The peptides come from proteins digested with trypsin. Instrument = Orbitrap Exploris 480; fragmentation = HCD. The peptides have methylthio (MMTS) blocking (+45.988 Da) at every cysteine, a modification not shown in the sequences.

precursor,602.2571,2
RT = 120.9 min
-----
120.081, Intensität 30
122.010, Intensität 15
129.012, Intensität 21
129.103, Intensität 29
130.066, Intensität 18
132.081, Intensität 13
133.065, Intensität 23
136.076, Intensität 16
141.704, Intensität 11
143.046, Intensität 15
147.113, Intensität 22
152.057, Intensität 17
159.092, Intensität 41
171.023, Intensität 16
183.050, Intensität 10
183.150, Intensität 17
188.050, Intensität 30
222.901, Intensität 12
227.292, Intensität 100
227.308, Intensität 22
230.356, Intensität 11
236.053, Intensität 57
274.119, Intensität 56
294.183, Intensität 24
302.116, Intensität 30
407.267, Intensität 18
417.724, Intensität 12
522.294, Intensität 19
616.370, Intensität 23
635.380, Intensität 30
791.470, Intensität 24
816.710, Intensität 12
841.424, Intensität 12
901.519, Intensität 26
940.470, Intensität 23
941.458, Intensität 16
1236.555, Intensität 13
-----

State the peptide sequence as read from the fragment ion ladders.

At charge 2+, a precursor m/z of 602.2571 gives a neutral mass of 1202.500 Da.

Here is the y series, read from the C-terminus and starting from water plus a proton (19.018):
y1 147.113: +128.095 = K
y2 294.183: +147.070 = F
y3 407.267: +113.084 = L/I
y4 522.294: +115.027 = D
y5 635.380: +113.086 = L/I
y(n) 791.470: +156.090 = possibly R, or G + V (order not shown)
y(n) 940.470: +149.000 = C(+45.99)
Delta mass, final y ion to intact peptide (MH+): 263.04 = possibly C(+45.99) + N (order not shown)

That gives [263.04]C[156.090]LDLFK; these steps do not settle the rest. L is written for L/I.

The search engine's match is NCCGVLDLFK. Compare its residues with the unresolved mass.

- NC(+45.99): calculated 263.040, observed 263.04
- GV: calculated 156.090, observed 156.090
Whole peptide: calculated 1202.496 Da, measured 1202.500.

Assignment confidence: secure, 99%
Fragment ions: 147.113 y1 | 294.183 y2 | 407.267 y3 | 522.294 y4 | 635.380 y5 | 791.470 y7 | 940.470 y8 | 129.103 y1-18 | 236.053 a2 | 120.081 imm F